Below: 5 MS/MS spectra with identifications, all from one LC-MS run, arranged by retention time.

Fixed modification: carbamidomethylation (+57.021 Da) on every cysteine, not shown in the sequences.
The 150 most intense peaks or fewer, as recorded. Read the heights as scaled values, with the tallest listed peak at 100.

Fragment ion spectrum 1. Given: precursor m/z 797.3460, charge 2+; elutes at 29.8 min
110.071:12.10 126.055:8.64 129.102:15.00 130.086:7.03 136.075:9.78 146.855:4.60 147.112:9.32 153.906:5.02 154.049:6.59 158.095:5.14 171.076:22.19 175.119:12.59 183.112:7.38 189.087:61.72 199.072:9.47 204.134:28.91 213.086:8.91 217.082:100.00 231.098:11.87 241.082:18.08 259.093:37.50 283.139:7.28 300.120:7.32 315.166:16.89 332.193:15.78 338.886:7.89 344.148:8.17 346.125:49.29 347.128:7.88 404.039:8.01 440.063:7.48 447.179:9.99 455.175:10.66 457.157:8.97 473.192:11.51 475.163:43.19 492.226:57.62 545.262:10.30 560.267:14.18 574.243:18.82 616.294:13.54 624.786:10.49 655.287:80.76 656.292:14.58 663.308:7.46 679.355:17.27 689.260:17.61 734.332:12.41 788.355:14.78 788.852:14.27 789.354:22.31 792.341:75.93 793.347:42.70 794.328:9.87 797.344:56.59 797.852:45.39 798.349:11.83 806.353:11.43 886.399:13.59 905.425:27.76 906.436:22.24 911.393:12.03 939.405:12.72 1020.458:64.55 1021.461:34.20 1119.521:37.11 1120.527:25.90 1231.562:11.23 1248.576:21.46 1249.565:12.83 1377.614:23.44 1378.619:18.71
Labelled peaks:
ion	m/z
Imm-H	110.07
y(1)-H2O	129.10
y(1)-NH3	130.09
Imm-Y	136.08
y(1)	147.11
a(2)	189.09
b(2)-H2O	199.07
y(2)	204.13
b(2)	217.08
internal-EE-CO	231.10
internal-EE-H2O	241.08
internal-EE	259.09
y(3)-NH3	315.17
y(3)	332.19
internal-EVD	344.15
b(3)	346.13
b(3) isotope	347.13
b(4)-H2O	457.16
internal-EEVD	473.19
b(4)	475.16
y(4)	492.23
y(9)++	560.27
b(5)	574.24
y(10)++	624.79
y(5)	655.29
y(5) isotope	656.29
b(6)	689.26
y(6)	792.34
y(6) isotope	793.35
precursor++	797.34
precursor++ isotope	797.85
precursor++ 2nd isotope	798.35
y(7)	905.43
b(8)	939.41
y(8)	1020.46
y(8) isotope	1021.46
y(9)	1119.52
y(9) isotope	1120.53
y(10)	1248.58
y(11)	1377.61
y(11) isotope	1378.62
Putative peptide: SEEEVDIHYCQGK
Probability: 0.99
Elemental formula: C66H100N18O26S
Measured neutral mass: 1592.677 Da

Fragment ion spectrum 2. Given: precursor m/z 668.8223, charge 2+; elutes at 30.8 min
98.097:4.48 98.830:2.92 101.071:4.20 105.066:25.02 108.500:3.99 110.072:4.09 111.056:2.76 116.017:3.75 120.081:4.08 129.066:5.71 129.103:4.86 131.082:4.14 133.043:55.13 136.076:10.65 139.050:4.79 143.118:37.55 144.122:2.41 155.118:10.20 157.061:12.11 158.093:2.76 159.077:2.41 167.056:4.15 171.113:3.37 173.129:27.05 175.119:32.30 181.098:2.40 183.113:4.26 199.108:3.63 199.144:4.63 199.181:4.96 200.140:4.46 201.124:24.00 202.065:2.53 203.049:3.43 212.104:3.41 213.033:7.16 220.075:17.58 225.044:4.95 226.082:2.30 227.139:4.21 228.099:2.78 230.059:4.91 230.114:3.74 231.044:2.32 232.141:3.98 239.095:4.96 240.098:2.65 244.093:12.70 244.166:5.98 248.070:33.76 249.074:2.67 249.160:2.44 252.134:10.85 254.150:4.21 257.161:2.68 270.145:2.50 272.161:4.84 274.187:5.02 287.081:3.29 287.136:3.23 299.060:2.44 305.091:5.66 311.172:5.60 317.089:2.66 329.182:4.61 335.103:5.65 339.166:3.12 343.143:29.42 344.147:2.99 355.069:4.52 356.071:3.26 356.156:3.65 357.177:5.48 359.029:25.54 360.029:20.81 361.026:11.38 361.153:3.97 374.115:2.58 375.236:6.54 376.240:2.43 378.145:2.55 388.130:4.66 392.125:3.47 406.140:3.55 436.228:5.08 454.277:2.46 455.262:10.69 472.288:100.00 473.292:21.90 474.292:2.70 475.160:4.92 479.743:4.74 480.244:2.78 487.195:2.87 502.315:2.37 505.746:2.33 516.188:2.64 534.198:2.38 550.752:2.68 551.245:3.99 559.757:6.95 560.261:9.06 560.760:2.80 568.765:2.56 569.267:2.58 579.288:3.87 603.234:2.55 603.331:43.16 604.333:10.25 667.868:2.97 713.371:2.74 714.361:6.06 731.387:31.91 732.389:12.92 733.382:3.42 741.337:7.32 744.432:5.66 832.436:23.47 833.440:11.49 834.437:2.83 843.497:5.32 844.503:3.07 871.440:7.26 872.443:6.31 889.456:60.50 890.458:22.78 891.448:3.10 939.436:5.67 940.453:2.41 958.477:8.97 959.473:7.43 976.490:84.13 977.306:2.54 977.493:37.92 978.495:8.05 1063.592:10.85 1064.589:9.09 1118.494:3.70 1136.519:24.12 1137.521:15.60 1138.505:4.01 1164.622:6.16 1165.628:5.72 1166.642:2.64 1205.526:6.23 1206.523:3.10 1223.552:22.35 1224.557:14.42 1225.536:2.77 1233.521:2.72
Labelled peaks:
ion	m/z
Imm-Q	101.07
internal-GT-CO	131.08
Imm-C(cam)	133.04
y(1)-NH3	158.09
internal-GT	159.08
internal-PT-CO	171.11
a(2)	173.13
y(1)	175.12
internal-PT-H2O	181.10
b(2)-H2O	183.11
internal-PT	199.11
b(2)	201.12
internal-TQ-H2O	212.10
internal-SC-CO	220.08
internal-SC-H2O	230.06
internal-TQ	230.11
internal-SC	248.07
internal-SC isotope	249.07
y(2)-NH3	257.16
y(2)	274.19
internal-CSG-H2O	287.08
internal-GTQ	287.14
internal-CSG	305.09
internal-SCS-H2O	317.09
internal-SCS	335.10
b(3)-H2O	343.14
b(3)-H2O isotope	344.15
b(3)	361.15
y(3)	375.24
y(3) isotope	376.24
internal-SCSG	392.13
internal-CSGT	406.14
y(8)-H2O++	436.23
y(4)-H2O	454.28
y(4)-NH3	455.26
y(4)	472.29
y(4) isotope	473.29
y(4) 2nd isotope	474.29
y(9)-H2O++	479.74
y(9)-H2O++ isotope	480.24
b(5)-H2O	487.20
y(10)-H2O++	559.76
y(10)-H2O++ isotope	560.26
y(10)-H2O++ 2nd isotope	560.76
y(10)++	568.77
y(10)++ isotope	569.27
y(5)	603.33
y(5) isotope	604.33
y(6)-H2O	713.37
y(6)-NH3	714.36
y(6)	731.39
y(6) isotope	732.39
y(7)	832.44
y(7) isotope	833.44
y(7) 2nd isotope	834.44
y(8)-H2O	871.44
y(8)-H2O isotope	872.44
y(8)	889.46
y(8) isotope	890.46
y(9)-H2O	958.48
y(9)-H2O isotope	959.47
y(9)	976.49
y(9) isotope	977.49
y(9) 2nd isotope	978.50
y(10)	1136.52
y(10) isotope	1137.52
y(11)	1223.55
y(11) isotope	1224.56
Putative peptide: ISCSGTQMPTVR
Probability: 0.99
Elemental formula: C53H93N17O19S2
Measured neutral mass: 1335.630 Da

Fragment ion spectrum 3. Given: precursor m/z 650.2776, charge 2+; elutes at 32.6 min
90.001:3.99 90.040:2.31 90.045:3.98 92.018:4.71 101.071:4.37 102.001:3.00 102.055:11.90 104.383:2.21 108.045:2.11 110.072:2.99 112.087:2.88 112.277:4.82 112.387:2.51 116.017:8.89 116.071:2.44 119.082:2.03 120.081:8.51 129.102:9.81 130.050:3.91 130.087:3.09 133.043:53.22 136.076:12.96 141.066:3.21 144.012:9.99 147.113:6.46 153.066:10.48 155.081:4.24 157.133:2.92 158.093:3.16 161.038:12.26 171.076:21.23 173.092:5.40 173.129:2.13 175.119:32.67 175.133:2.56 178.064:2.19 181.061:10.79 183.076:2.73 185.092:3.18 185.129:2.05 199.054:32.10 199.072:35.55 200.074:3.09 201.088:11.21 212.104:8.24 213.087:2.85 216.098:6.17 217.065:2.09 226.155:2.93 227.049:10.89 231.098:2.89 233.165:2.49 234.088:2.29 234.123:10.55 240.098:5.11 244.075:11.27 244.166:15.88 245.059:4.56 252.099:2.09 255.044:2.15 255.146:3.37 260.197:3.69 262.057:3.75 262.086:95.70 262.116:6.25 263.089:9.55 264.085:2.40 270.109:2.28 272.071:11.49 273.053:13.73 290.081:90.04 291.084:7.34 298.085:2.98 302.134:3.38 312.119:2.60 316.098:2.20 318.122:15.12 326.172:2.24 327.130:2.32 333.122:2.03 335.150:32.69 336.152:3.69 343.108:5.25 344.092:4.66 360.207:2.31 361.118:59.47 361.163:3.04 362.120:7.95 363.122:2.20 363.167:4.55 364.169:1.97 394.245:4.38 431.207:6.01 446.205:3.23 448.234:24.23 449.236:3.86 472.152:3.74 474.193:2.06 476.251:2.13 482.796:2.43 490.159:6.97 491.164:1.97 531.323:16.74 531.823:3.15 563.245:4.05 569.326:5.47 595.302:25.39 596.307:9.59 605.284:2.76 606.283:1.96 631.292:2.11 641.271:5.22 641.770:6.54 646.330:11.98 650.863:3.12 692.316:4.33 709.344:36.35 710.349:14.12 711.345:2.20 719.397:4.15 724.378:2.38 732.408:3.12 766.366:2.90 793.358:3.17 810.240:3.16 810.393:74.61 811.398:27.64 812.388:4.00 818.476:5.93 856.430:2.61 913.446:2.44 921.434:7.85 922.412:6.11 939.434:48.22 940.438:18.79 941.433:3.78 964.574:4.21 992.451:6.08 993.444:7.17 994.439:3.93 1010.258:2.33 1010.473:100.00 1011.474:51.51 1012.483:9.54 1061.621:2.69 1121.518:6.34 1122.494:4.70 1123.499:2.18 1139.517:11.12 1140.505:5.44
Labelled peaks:
ion	m/z
Imm-E	102.06
Imm-R-NH3	112.09
Imm-F	120.08
a(1)	133.04
y(1)-NH3	158.09
internal-EA-CO	173.09
y(1)	175.12
internal-EA-H2O	183.08
internal-EA	201.09
internal-ET-H2O	213.09
internal-TN	216.10
internal-ET	231.10
a(2)	262.09
a(2) isotope	263.09
b(2)-H2O	272.07
b(2)	290.08
b(2) isotope	291.08
internal-AET	302.13
y(2)-NH3	318.12
a(3)	333.12
y(2)	335.15
y(2) isotope	336.15
b(3)-H2O	343.11
b(3)	361.12
b(3) isotope	362.12
b(3) 2nd isotope	363.12
internal-TNF	363.17
internal-TNF isotope	364.17
y(3)-NH3	431.21
y(3)	448.23
y(3) isotope	449.24
b(4)-H2O	472.15
internal-TNFI	476.25
b(4)	490.16
b(4) isotope	491.16
y(4)	595.30
y(4) isotope	596.31
precursor-H2O++	641.27
precursor-NH3++	641.77
y(5)-NH3	692.32
y(5)	709.34
y(5) isotope	710.35
y(6)	810.39
y(6) isotope	811.40
y(7)-NH3	922.41
y(7)	939.43
y(7) isotope	940.44
y(8)-NH3	993.44
y(8)-NH3 isotope	994.44
y(8)	1010.47
y(8) isotope	1011.47
y(8) 2nd isotope	1012.48
y(9)-NH3	1122.49
y(9)-NH3 isotope	1123.50
y(9)	1139.52
Putative peptide: CEAETNFICR
Probability: 0.99
Elemental formula: C52H82N16O19S2
Measured neutral mass: 1298.541 Da

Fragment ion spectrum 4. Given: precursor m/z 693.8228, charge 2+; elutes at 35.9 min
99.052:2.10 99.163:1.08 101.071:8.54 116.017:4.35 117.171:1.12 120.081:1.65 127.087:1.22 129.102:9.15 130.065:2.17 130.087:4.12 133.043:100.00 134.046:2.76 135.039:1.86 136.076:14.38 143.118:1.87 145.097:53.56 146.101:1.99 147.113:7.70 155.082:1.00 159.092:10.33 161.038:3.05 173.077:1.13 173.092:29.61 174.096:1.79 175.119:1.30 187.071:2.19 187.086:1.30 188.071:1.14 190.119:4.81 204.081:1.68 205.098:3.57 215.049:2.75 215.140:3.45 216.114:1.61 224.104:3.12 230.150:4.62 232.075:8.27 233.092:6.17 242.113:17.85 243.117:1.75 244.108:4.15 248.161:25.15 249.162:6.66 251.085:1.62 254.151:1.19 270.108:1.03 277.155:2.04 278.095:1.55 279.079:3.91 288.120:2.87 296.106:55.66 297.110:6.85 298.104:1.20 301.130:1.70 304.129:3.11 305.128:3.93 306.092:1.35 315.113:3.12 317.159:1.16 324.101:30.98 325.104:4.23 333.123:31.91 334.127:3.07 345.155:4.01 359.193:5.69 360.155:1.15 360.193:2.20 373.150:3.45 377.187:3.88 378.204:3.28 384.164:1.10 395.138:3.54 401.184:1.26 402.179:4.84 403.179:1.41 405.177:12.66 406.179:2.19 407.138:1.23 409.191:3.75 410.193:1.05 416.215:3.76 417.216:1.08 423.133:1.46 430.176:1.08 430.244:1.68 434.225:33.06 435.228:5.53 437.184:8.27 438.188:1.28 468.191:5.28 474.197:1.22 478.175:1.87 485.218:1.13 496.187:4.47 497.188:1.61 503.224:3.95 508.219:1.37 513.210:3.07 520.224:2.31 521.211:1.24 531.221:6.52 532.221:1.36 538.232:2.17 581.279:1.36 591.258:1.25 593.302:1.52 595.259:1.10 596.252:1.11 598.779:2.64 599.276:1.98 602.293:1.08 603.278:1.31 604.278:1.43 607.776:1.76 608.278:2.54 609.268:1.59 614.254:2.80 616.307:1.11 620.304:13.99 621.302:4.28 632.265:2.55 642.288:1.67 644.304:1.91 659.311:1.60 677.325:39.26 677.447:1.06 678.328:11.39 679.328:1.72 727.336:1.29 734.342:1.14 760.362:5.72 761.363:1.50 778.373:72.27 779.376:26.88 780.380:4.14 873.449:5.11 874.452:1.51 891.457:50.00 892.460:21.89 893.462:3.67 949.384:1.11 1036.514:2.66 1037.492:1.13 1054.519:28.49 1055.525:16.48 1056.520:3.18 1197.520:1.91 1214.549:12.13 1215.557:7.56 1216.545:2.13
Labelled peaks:
ion	m/z
y(1)-H2O	129.10
y(1)-NH3	130.09
Imm-C(cam)	133.04
Imm-C(cam) isotope	134.05
Imm-Y	136.08
a(2)	145.10
a(2) isotope	146.10
y(1)	147.11
b(2)-H2O	155.08
Imm-W	159.09
b(2)	173.09
b(2) isotope	174.10
internal-GE	187.07
internal-AC-CO	204.08
internal-IT	215.14
internal-GW-CO	216.11
y(2)-H2O	230.15
internal-AC	232.08
internal-GW	244.11
y(2)	248.16
internal-YI-CO	249.16
internal-GET-H2O	270.11
internal-YI	277.16
internal-GET	288.12
internal-CY-CO	296.11
internal-CY-CO isotope	297.11
internal-GWG	301.13
a(3)	305.13
b(3)-H2O	315.11
internal-CY	324.10
internal-CY isotope	325.10
b(3)	333.12
b(3) isotope	334.13
internal-TGW	345.16
y(3)-H2O	359.19
internal-YIT-H2O	360.19
internal-WGE	373.15
internal-YIT	378.20
internal-ACY	395.14
internal-TGWG	402.18
internal-TGWG isotope	403.18
y(4)-H2O	416.22
y(4)-H2O isotope	417.22
y(4)	434.23
y(4) isotope	435.23
internal-CYI	437.18
internal-CYI isotope	438.19
a(4)	468.19
internal-WGET	474.20
b(4)-H2O	478.18
b(4)	496.19
b(4) isotope	497.19
internal-ACYI	508.22
internal-CYIT	538.23
a(5)	581.28
b(5)-H2O	591.26
y(10)-H2O++	598.78
y(10)-H2O++ isotope	599.28
y(5)-H2O	602.29
y(5)-NH3	603.28
y(10)++	607.78
y(10)++ isotope	608.28
b(5)	609.27
y(5)	620.30
y(5) isotope	621.30
y(6)-H2O	659.31
y(6)	677.33
y(6) isotope	678.33
y(6) 2nd isotope	679.33
y(7)-H2O	760.36
y(7)-H2O isotope	761.36
y(7)	778.37
y(7) isotope	779.38
y(7) 2nd isotope	780.38
y(8)-H2O	873.45
y(8)-H2O isotope	874.45
y(8)	891.46
y(8) isotope	892.46
y(8) 2nd isotope	893.46
y(9)-H2O	1036.51
y(9)-NH3	1037.49
y(9)	1054.52
y(9) isotope	1055.53
y(9) 2nd isotope	1056.52
y(10)-NH3	1197.52
y(10)	1214.55
y(10) isotope	1215.56
Putative peptide: TACYITGWGETK
Probability: 0.99
Elemental formula: C61H91N15O20S
Measured neutral mass: 1385.631 Da

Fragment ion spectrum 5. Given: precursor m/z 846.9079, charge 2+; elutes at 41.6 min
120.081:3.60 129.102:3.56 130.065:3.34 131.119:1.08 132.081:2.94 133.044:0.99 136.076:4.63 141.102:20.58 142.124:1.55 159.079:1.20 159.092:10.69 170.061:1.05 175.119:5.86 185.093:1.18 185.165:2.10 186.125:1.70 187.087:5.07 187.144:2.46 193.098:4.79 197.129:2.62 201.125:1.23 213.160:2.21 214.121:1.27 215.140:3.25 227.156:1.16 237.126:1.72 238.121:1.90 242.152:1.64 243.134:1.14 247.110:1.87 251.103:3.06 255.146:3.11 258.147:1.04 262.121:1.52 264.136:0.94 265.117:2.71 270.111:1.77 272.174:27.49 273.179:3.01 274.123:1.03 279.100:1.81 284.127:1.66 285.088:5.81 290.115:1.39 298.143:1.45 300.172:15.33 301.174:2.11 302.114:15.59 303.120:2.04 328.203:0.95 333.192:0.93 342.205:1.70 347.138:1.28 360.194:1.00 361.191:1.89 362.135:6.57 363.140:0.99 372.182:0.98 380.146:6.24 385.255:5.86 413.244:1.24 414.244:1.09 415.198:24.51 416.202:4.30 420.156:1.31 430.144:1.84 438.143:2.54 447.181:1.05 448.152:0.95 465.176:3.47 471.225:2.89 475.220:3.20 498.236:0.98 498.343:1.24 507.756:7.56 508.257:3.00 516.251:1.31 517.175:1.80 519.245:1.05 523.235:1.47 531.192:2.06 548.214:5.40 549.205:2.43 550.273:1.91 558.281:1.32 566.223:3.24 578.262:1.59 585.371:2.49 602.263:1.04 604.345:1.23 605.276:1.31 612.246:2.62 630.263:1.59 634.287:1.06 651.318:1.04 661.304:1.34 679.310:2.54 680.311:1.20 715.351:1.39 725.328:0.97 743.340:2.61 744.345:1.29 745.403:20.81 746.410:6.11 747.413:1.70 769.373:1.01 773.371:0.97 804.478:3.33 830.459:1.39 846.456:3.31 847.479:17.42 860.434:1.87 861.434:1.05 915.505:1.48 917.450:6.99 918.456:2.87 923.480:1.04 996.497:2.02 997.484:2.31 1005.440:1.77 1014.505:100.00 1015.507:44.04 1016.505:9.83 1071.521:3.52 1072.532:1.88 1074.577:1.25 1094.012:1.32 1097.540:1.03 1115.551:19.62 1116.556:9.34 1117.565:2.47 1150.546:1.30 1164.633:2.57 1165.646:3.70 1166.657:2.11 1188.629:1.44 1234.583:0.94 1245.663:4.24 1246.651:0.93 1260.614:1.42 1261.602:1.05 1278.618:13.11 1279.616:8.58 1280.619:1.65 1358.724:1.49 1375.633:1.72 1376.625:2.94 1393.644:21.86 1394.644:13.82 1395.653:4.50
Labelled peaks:
ion	m/z
Imm-C(cam)	133.04
Imm-Y	136.08
Imm-W	159.09
y(1)	175.12
internal-SI	201.13
internal-YT-CO	237.13
internal-YT-H2O	247.11
internal-DY-CO	251.10
y(2)-NH3	255.15
internal-YT	265.12
internal-PGD	270.11
y(2)	272.17
y(2) isotope	273.18
internal-DY	279.10
b(2)	300.17
b(2) isotope	301.17
internal-WD	302.11
internal-WD isotope	303.12
internal-DYT-H2O	362.14
internal-DYT-H2O isotope	363.14
internal-DYT	380.15
y(3)	385.26
b(3)	415.20
b(3) isotope	416.20
internal-WDY	465.18
y(4)	498.34
y(9)++	507.76
y(9)++ isotope	508.26
internal-PGDCS	517.18
y(10)++	558.28
internal-WDYT	566.22
b(4)	578.26
y(5)	585.37
a(5)	651.32
b(5)-H2O	661.30
b(5)	679.31
b(5) isotope	680.31
y(6)	745.40
y(6) isotope	746.41
y(6) 2nd isotope	747.41
y(7)	860.43
y(7) isotope	861.43
y(8)	917.45
y(8) isotope	918.46
y(9)-H2O	996.50
y(9)-NH3	997.48
y(9)	1014.51
y(9) isotope	1015.51
y(9) 2nd isotope	1016.51
y(10)-H2O	1097.54
y(10)	1115.55
y(10) isotope	1116.56
y(10) 2nd isotope	1117.57
y(11)-H2O	1260.61
y(11)-NH3	1261.60
y(11)	1278.62
y(11) isotope	1279.62
y(11) 2nd isotope	1280.62
y(12)-H2O	1375.63
y(12)-NH3	1376.63
y(12)	1393.64
y(12) isotope	1394.64
y(12) 2nd isotope	1395.65
Putative peptide: IWDYTPGDCSILPR
Probability: 0.99
Elemental formula: C76H113N19O23S
Measured neutral mass: 1691.801 Da

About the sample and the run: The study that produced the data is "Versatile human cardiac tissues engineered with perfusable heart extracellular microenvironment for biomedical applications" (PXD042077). In terms of species, the sample is from Sus scrofa domesticus. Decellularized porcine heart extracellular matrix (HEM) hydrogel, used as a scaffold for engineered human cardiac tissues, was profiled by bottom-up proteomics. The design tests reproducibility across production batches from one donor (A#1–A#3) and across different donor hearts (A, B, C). Sample details: material: decellularized heart extracellular matrix hydrogel. Digested with trypsin. The mass spectrometer used was Q Exactive HF, with HCD as the fragmentation method.